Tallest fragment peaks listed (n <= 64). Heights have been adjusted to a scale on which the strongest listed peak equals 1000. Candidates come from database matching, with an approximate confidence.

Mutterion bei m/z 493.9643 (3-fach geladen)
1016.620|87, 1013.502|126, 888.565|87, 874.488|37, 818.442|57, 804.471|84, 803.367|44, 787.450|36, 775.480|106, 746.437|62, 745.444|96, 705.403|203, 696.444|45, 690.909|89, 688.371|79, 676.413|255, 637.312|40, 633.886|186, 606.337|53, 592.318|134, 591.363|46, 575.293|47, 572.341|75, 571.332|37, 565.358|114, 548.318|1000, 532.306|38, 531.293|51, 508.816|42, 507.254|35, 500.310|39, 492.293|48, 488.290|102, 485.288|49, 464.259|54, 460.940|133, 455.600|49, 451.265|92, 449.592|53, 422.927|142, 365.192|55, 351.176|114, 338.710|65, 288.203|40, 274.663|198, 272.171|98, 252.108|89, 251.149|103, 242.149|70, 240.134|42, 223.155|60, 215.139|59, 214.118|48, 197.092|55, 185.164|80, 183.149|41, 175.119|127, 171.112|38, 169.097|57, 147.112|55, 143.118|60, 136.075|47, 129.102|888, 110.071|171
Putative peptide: VNHLQLVKPYLR
Reliability: secure
Elemental formula: C69H114N20O16; Monoisotopic mass: 1478.8722 Da; Mass error: -0.7 ppm; Matched intensity: 65%; Cleavages seen: 11 of 11; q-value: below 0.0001; Source protein: Clathrin heavy chain (NEZAVI_LOCUS4860, A0A9P0EG13); Organism: Nezara viridula; Observed mass: 1478.871 Da; Order not fixed by the main ion series: none
Matched peaks:
imm(H) 110.07
imm(Y) 136.08
y1+ 175.12
b2-NH3+ 197.09
b2+ 214.12
internal HL-CO 223.16
internal LQ 242.15
internal HL 251.15
internal NH 252.11
y4++ 274.66
y2+ 288.20
y5++ 338.71
b3+ 351.18
internal NHL 365.19
y10+++ 422.93
y3+ 451.27
y11+++ 460.94
b4+ 464.26
precursor-NH3+++ 488.29
internal HLQL 492.29
y8++ 508.82
y4-NH3+ 531.29
y4+ 548.32
y9++ 565.36
b5-NH3+ 575.29
b5+ 592.32
y10++ 633.89
y5+ 676.41
b6-NH3+ 688.37
y11++ 690.91
b6+ 705.40
y6+ 775.48
b7-NH3+ 787.45
b7+ 804.47
y7+ 888.57
y8+ 1016.62

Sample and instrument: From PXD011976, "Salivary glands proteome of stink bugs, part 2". The sample comes from Nezara viridula. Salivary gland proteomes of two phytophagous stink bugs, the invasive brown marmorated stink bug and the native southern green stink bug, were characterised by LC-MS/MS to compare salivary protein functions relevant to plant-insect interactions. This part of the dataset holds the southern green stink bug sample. Recorded for this sample: material: salivary glands; sex and stage: mature female; extract: soluble protein extract, trypsin digest. Peptides were generated by digestion with trypsin. Spectrometer: Q Exactive Plus.